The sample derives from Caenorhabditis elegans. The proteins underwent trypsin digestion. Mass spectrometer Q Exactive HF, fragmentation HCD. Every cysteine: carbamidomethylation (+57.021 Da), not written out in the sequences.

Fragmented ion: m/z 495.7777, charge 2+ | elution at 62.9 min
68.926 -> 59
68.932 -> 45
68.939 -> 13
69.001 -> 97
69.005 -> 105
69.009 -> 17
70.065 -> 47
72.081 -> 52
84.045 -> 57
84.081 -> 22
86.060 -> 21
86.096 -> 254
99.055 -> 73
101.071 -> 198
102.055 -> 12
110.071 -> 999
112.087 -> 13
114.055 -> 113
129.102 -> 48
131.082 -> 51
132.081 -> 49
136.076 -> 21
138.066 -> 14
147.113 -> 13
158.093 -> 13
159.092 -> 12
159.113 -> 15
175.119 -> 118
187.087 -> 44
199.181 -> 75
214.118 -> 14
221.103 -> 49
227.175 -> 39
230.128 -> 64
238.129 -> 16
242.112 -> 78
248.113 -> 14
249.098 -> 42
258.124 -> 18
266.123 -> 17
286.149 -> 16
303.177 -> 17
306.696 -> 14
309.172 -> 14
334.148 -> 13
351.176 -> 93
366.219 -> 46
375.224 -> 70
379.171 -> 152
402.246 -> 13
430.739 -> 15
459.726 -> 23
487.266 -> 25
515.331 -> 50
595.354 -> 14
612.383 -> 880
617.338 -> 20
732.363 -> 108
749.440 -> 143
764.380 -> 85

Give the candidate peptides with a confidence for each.
[+42.0106]-AQHPLVQR
Probability: 99%
Not ruled out: nothing close

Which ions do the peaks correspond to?
ion	m/z
P immonium	70.065
V immonium	72.081
Q-NH3 immonium	84.045
a1	86.060
L/I immonium	86.096
Q immonium	101.071
H immonium	110.071
R-NH3 immonium	112.087
b1	114.055
y1-NH3	158.093
y1	175.119
a2	214.118
internal QH-CO	238.129
b2	242.112
internal QH	266.123
y2-NH3	286.149
y2	303.177
y5²⁺	306.696
a3	351.176
y6²⁺	375.224
b3	379.171
y3	402.246
y7-NH3²⁺	430.739
precursor-NH3²⁺	487.266
y4	515.331
y5-NH3	595.354
y5	612.383
y6	749.440

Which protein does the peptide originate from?
Long chain fatty acid elongase 1 (elo-1, G5EEE5), residues 2 to 9.

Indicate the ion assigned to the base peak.
Peak at m/z 110.071, assigned H immonium: the immonium ion of histidine.

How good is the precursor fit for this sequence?
That is an error of +0.2 ppm, since the calculated m/z is 495.7776.